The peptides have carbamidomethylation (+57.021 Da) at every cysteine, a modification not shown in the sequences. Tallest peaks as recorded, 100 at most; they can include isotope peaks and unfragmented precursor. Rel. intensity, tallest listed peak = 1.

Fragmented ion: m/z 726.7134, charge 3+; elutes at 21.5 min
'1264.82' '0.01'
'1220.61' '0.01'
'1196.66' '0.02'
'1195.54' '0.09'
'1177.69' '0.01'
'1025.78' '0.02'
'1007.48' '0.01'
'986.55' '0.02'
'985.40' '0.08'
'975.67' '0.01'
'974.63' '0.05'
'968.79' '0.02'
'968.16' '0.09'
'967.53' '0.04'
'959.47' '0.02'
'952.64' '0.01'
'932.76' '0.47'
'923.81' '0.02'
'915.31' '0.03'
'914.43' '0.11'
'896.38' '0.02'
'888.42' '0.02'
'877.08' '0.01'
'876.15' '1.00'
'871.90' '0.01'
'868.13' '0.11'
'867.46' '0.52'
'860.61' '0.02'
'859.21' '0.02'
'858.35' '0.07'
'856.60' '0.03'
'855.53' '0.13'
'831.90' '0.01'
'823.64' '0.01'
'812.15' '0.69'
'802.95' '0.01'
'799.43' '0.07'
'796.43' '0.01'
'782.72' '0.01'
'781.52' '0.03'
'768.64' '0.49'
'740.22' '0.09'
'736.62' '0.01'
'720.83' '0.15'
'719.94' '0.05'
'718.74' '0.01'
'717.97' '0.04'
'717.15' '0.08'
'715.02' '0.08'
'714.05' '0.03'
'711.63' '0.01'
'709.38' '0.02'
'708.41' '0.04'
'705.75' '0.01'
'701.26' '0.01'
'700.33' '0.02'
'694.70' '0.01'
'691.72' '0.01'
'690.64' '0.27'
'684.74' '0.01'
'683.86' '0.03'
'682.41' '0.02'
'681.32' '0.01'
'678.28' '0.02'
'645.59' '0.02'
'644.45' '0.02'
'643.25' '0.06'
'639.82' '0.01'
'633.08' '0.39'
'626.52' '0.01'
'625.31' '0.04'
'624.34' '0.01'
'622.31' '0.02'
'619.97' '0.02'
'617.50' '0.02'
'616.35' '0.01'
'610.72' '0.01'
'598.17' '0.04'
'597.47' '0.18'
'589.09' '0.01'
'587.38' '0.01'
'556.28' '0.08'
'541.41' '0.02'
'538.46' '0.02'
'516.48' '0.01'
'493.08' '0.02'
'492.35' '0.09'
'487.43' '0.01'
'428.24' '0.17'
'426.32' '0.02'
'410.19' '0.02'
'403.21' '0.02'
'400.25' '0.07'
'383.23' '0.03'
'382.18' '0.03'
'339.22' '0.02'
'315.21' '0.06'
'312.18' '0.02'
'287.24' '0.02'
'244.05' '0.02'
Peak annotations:
ion	m/z
b3	244.05
b4	315.21
b5-H2O	410.19
b5	428.24
y9^2	492.35
b6	556.28
y11^2	597.47
b7-H2O	625.31
y12^2	633.08
b7	643.25
b7 iso1	644.45
y13^2	690.64
b8	700.33
parent-H2O^3	720.83
y14^2	740.22
y15^2	768.64
b9	799.43
y16^2	812.15
y8	855.53
y8 iso1	856.60
y17^2	876.15
b10	914.43
b10 iso1	915.31
y18^2	932.76
y19^2	968.16
b11	985.40
b11 iso1	986.55
y20^2	1025.78
b13	1195.54
b13 iso1	1196.66
Interpretation: AGDAIQSGVDAPIKPGNALPMR
Estimated probability: 0.99
Calculated monoisotopic mass: 2177.1263 Da
Share of listed intensity explained: 70%
Bond coverage: 12 of 21
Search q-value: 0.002

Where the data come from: The protease here was trypsin. MS/MS on LTQ Orbitrap, fragmentation by CID. Fragment masses are of low resolution, good to about 0.5 m/z.